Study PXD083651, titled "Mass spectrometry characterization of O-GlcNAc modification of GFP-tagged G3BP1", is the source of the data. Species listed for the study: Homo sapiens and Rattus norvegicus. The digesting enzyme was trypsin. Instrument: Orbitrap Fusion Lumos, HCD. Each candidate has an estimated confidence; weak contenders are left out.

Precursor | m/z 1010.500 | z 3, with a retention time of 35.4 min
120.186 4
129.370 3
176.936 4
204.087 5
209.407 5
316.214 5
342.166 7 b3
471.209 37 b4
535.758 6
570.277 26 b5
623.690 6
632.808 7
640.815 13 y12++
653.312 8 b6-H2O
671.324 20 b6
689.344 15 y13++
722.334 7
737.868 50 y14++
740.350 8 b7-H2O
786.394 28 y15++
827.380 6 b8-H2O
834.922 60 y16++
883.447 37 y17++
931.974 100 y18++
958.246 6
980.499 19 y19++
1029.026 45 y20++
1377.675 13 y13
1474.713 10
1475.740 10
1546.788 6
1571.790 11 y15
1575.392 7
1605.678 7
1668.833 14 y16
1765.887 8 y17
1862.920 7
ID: [Acetyl]-ALDEVTSSQPPPPPPPPPPAQEAQESAPR [40%]; else other [60%]
Measured neutral mass: 3028.478 Da